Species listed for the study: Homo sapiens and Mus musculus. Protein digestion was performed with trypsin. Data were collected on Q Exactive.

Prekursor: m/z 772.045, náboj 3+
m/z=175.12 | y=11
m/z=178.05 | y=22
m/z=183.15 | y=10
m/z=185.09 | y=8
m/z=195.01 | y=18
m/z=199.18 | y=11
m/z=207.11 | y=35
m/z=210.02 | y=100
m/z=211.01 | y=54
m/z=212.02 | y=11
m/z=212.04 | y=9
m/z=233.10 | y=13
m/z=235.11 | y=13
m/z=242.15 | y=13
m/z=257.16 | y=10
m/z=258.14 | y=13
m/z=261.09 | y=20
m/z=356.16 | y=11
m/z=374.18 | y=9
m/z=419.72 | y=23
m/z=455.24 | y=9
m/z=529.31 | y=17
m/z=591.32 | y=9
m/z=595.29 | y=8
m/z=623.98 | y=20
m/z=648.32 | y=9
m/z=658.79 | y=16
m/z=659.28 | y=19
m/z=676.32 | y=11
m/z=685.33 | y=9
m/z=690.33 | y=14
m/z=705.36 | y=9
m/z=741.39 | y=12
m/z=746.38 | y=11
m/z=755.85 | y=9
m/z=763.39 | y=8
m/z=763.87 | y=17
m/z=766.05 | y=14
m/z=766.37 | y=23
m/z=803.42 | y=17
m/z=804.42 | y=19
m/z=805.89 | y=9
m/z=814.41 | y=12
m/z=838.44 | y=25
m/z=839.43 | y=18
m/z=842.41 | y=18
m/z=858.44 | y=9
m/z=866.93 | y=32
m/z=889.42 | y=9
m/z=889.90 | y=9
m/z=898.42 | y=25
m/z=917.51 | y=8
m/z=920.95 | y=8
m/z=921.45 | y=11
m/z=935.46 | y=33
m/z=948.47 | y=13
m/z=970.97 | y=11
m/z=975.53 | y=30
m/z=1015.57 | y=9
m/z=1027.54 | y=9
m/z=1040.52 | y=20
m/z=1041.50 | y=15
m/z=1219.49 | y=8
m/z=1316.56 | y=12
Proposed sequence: EMLAHGGGREPMLMVEGMLQK (probable, 90%)
Mods: none; Monoisotopic mass: 2313.1102 Da; Backbone bonds with an ion: 7 of 20; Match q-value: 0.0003; Protein: Mitochondrial intermediate peptidase (MIPEP, Q99797); Species: Homo sapiens
Explained peaks:
m/z=175.12 | y=11 | ann=n/a
m/z=178.05 | y=22 | ann=n/a
m/z=183.15 | y=10 | ann=n/a
m/z=185.09 | y=8 | ann=n/a
m/z=195.01 | y=18 | ann=n/a
m/z=199.18 | y=11 | ann=n/a
m/z=207.11 | y=35 | ann=n/a
m/z=210.02 | y=100 | ann=n/a
m/z=211.01 | y=54 | ann=n/a
m/z=212.02 | y=11 | ann=n/a
m/z=212.04 | y=9 | ann=n/a
m/z=233.10 | y=13 | ann=a2+
m/z=235.11 | y=13 | ann=n/a
m/z=242.15 | y=13 | ann=n/a
m/z=257.16 | y=10 | ann=y2-H2O+
m/z=258.14 | y=13 | ann=y2-NH3+
m/z=261.09 | y=20 | ann=b2+
m/z=356.16 | y=11 | ann=b3-H2O+
m/z=374.18 | y=9 | ann=b3+
m/z=419.72 | y=23 | ann=n/a
m/z=455.24 | y=9 | ann=n/a
m/z=529.31 | y=17 | ann=n/a
m/z=591.32 | y=9 | ann=n/a
m/z=595.29 | y=8 | ann=n/a
m/z=623.98 | y=20 | ann=n/a
m/z=648.32 | y=9 | ann=n/a
m/z=658.79 | y=16 | ann=n/a
m/z=659.28 | y=19 | ann=n/a
m/z=676.32 | y=11 | ann=n/a
m/z=685.33 | y=9 | ann=n/a
m/z=690.33 | y=14 | ann=b13++
m/z=705.36 | y=9 | ann=y6+
m/z=741.39 | y=12 | ann=n/a
m/z=746.38 | y=11 | ann=n/a
m/z=755.85 | y=9 | ann=b14++
m/z=763.39 | y=8 | ann=n/a
m/z=763.87 | y=17 | ann=n/a
m/z=766.05 | y=14 | ann=prec-H2O+++
m/z=766.37 | y=23 | ann=prec-NH3+++
m/z=803.42 | y=17 | ann=n/a
m/z=804.42 | y=19 | ann=y7+
m/z=805.89 | y=9 | ann=n/a
m/z=814.41 | y=12 | ann=n/a
m/z=838.44 | y=25 | ann=n/a
m/z=839.43 | y=18 | ann=n/a
m/z=842.41 | y=18 | ann=n/a
m/z=858.44 | y=9 | ann=n/a
m/z=866.93 | y=32 | ann=y16++
m/z=889.42 | y=9 | ann=b17-H2O++
m/z=889.90 | y=9 | ann=b17-NH3++
m/z=898.42 | y=25 | ann=b17++
m/z=917.51 | y=8 | ann=n/a
m/z=920.95 | y=8 | ann=n/a
m/z=921.45 | y=11 | ann=n/a
m/z=935.46 | y=33 | ann=y8+
m/z=948.47 | y=13 | ann=n/a
m/z=970.97 | y=11 | ann=y18++
m/z=975.53 | y=30 | ann=n/a
m/z=1015.57 | y=9 | ann=n/a
m/z=1027.54 | y=9 | ann=y19++
m/z=1040.52 | y=20 | ann=n/a
m/z=1041.50 | y=15 | ann=n/a
m/z=1219.49 | y=8 | ann=n/a
m/z=1316.56 | y=12 | ann=n/a